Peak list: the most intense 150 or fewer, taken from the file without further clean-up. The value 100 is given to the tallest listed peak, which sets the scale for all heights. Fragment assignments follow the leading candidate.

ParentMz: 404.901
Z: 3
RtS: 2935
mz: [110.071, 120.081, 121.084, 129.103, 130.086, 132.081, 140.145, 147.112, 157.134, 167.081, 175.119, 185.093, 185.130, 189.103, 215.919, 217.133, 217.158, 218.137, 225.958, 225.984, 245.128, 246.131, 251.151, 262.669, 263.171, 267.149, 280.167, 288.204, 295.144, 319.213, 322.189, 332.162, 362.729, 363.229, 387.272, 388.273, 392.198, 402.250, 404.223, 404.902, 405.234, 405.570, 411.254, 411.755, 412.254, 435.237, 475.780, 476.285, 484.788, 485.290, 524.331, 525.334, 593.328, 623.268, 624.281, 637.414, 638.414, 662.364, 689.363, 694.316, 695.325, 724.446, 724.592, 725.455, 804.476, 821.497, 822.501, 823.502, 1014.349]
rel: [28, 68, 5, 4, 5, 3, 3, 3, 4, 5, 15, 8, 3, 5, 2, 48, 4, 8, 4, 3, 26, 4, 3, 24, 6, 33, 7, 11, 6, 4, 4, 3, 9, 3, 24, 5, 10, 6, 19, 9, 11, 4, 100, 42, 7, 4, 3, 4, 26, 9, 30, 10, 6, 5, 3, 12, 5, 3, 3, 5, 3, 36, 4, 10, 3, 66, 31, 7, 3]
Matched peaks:
175.119	y1
288.204	y2
387.272	y3
524.331	y4
262.669	y4++
637.414	y5
319.213	y5++
724.446	y6
362.729	y6++
821.497	y7
411.254	y7++
484.788	y8++
245.128	b2
392.198	b3
689.363	b6
804.476	y7-NH3
402.250	y7-H2O++
475.780	y8-H2O++
217.133	a2
404.902	parent+++
167.081	PS-H2O internal
185.093	PS internal
251.151	LH internal
267.149	FF-CO internal
295.144	FF internal
332.162	FPS internal
435.237	PSLH internal
110.071	Imm-H
120.081	Imm-F
121.084	Imm-F isotope
218.137	a2 isotope
246.131	b2 isotope
263.171	y4++ isotope
363.229	y6++ isotope
388.273	y3 isotope
405.234	parent+++ isotope
405.570	parent+++ 2nd isotope
411.755	y7++ isotope
412.254	y7++ 2nd isotope
485.290	y8++ isotope
525.334	y4 isotope
638.414	y5 isotope
725.455	y6 isotope
822.501	y7 isotope
823.502	y7 2nd isotope
Suggested sequence: PFFPSLHVIR
P(correct): 0.99
Theoretical neutral mass: 1211.6815 Da | Share of listed intensity explained: 88% | Bonds covered: 8 of 9 | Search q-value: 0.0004 | Precursor neutral mass: 1211.681 Da | Order taken from the database: P1-F2

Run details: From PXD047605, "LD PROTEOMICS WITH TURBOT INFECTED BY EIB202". Taxonomy: Scophthalmus maximus. Recorded for this sample: material: liver lipid droplets; time: 48 hours post-injection; treatment: PBS injection (control). Proteolysis was carried out with trypsin. The peptide ions were fragmented by HCD; the mass spectrometer was Q Exactive HF.